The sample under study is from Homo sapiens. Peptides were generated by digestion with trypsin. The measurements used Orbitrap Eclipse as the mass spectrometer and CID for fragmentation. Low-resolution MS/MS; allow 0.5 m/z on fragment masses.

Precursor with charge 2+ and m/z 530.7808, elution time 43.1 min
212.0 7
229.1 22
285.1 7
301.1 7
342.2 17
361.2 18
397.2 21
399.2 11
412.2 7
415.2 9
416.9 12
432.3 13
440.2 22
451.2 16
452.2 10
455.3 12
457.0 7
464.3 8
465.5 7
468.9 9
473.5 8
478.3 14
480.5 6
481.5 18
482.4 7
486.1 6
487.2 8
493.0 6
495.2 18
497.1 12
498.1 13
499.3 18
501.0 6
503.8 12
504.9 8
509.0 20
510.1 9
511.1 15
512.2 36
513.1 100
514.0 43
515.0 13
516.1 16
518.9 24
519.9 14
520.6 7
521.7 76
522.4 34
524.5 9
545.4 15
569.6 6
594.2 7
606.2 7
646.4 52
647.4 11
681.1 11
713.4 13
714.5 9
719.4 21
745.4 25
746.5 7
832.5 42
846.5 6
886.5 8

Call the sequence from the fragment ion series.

Precursor neutral mass is 1059.547 Da (m/z 530.7808, charge state 2+).

y ions, from the C-terminus, starting at water plus a proton (19.018):
y2 361.2: +342.2 = a mass that would fit R + W
y3 432.3: +71.1 = A
y4 545.4: +113.1 = L/I
y5 646.4: +101.0 = T
y6 745.4: +99.0 = V
y7 832.5: +87.1 = S
Last y ion to whole peptide (MH+): 228.1 = a mass that would fit D + L/I, or E + V, or M + P, or N + N

Stepping through the b ions from the N-terminus, beginning from a proton (1.007):
b2 229.1: +228.1 = a mass that would fit D + L/I, or E + V, or M + P, or N + N
b(n) 415.2: +186.1 = a mass that would fit W, or A + D, or E + G, or S + V
b(n) 886.5: +471.3 = residues not identified by this step
MH+ minus water minus the last b ion: 156.0 = R

The complement of y 361.2 lies 186.1 from b 886.5: W

The steps fix <gap 228.1>SVTLAWR, where a mass stands for residues that they leave open. Leu and Ile weigh the same, so both are written L.

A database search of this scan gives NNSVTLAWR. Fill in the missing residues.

The gap of 228.1 is NN, calculated 228.086.
Total: 1059.546 Da calculated, 1059.547 Da from the precursor.

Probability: 99%
Annotation:
212.0  b2-NH3+
229.1  b2+
361.2  y2+
397.2  b4-H2O+
415.2  b4+
416.9  y7++
432.3  y3+
499.3  b5-NH3+
521.7  precursor-H2O++
545.4  y4+
646.4  y5+
647.4  y5+ isotope
745.4  y6+
746.5  y6+ isotope
832.5  y7+
886.5  b8+